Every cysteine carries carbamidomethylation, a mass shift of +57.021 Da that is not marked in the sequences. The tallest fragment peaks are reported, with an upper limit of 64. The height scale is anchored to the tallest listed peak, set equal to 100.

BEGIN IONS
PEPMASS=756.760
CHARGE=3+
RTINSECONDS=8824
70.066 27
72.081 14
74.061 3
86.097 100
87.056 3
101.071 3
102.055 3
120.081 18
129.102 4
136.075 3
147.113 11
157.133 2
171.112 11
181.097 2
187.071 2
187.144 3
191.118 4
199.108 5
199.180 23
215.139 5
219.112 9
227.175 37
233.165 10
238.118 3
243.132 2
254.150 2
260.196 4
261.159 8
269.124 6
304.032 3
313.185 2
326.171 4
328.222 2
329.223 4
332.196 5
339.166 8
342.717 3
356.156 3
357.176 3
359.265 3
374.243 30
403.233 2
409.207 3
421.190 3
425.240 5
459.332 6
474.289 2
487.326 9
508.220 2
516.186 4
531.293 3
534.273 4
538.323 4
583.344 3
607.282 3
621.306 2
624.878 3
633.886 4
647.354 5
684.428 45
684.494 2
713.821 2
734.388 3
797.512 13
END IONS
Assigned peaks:
147.113  y1
74.061  y1^2
260.196  y2
359.265  y3
474.289  y4
684.428  y6
342.717  y6^2
797.512  y7
633.886  y12^2
227.175  b2
374.243  b3
487.326  b4
647.354  b5
734.388  b6
129.102  y1-H2O
624.878  y12-H2O^2
199.180  a2
459.332  a4
171.112  int PT-CO
181.097  int PT-H2O
187.144  int TL-CO
199.108  int PT
215.139  int TL
233.165  int LF-CO
261.159  int LF
269.124  int PGN
326.171  int PLD
328.222  int TLI
356.156  int SPGN
357.176  int PTGT
421.190  int FIC
425.240  int PLDV
508.220  int FICS
534.273  int LFIC
538.323  int PLDVI
583.344  int PTGTLI
70.066  immonium P
72.081  immonium V
86.097  immonium L/I
87.056  immonium N
120.081  immonium F
Putative IDs:
* LLFICSPGNPTGTLIPLDVIK (0.99)
Molecular formula: C105H174N24O29S
Protein: histidinol-phosphate transaminase (CNAG_03812, J9VGN9)
Order not shown by the fragments: P7-N9, P10-L14, P16-L17

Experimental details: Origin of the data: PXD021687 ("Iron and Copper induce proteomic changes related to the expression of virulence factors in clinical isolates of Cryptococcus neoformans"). The material is from Cryptococcus neoformans VNI. Sample conditions: strain: clinical isolate 2807 (VNI); material: cytoplasmic protein extract of yeast cells; medium: minimal medium. The digesting enzyme was trypsin. Data acquired on Q Exactive HF.